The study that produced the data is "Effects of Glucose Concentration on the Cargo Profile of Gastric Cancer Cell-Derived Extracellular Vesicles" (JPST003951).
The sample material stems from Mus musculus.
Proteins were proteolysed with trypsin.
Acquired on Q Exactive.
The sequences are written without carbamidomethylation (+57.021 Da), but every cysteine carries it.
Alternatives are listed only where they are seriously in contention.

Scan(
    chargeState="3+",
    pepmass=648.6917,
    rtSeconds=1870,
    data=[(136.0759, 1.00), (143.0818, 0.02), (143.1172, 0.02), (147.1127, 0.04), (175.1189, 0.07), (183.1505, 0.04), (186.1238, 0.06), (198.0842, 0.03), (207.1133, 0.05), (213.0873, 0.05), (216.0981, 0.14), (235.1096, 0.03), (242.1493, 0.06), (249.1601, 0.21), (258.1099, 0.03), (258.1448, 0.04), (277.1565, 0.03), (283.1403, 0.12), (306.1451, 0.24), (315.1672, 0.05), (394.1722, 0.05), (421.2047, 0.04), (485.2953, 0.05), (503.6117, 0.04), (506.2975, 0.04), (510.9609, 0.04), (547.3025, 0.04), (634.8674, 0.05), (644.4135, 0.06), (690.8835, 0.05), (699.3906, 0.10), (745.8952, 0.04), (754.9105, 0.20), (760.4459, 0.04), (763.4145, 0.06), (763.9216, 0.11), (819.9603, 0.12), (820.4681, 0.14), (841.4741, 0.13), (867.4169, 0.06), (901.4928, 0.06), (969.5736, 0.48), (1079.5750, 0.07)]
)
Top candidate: AAYLQENGKPLDEVLRK
Probability: 99%
Share of listed intensity explained: 74% | Bond coverage: 8 of 16 | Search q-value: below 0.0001 | Taxon: Mus musculus | Observed mass: 1943.053 Da
Labelled peaks: 136.0759: Y immonium, 143.0818: b2, 147.1127: y1, 186.1238: int. GK, 207.1133: int. AY-CO, 235.1096: int. AY, 242.1493: int. LQ, 249.1601: int. YL-CO, 258.1099: int. QE, 277.1565: int. YL, 306.1451: b3, 485.2953: y8++, 634.8674: y11++, 644.4135: y5, 690.8835: y12-NH3++, 699.3906: y12++, 754.9105: y13-NH3++, 763.4145: y13++, 763.9216: y13++ iso1, 819.9603: y14++, 820.4681: y14++ iso1, 901.4928: y15++, 969.5736: y8